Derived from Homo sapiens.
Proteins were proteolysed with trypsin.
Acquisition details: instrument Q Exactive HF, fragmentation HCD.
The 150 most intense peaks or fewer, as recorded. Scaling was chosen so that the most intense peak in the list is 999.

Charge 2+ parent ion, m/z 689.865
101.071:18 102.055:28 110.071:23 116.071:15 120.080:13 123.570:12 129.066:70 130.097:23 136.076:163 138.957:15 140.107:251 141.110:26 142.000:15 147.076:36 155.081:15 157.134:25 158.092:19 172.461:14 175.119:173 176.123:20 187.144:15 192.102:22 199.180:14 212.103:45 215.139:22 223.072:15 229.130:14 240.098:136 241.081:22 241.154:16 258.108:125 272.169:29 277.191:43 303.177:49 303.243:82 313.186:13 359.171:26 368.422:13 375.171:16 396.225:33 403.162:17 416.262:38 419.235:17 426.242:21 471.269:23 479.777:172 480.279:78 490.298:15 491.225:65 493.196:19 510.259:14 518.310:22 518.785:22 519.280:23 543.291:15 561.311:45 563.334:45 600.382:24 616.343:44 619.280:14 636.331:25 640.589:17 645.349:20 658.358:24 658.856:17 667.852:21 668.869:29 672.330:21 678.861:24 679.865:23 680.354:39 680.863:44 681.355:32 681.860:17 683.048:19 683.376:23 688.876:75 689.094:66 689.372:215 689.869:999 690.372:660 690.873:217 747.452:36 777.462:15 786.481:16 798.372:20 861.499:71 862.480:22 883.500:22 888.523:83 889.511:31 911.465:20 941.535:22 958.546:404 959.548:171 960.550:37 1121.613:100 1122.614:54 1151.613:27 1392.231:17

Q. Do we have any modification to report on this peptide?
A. Yes. Modification(s): propionylation on K6.

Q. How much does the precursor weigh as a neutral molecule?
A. 1377.715 Da, i.e. (m/z − 1.00728) × 2.

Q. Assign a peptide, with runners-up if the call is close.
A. EQYPNK[+56.0262]FIQR
Probability: 90%

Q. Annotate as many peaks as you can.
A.
101.071,immonium Q
102.055,a1
120.080,immonium F
136.076,immonium Y
158.092,y1-NH3
175.119,y1
176.123,y1 iso1
212.103,int. PN
240.098,b2-H2O
241.081,b2-NH3
258.108,b2
303.177,y2
396.225,int. PNK[+56.0262]
403.162,b3-H2O
416.262,y3
471.269,y7-NH3^2
479.777,y7^2
480.279,y7^2 iso1
543.291,int. PNK[+56.0262]F
561.311,y8^2
563.334,y4
680.863,p-H2O^2
747.452,y5
798.372,b6-H2O
861.499,y6
958.546,y7
959.548,y7 iso1
960.550,y7 iso2
1121.613,y8
1122.614,y8 iso1

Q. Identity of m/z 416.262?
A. The ion y3 gives the peak at m/z 416.262; it corresponds to the last 3 residues (IQR), charge 1+.

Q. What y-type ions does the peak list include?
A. y1, y2, y3, y4, y5, y6, y7 and y8.

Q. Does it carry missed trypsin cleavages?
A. The peptide contains none.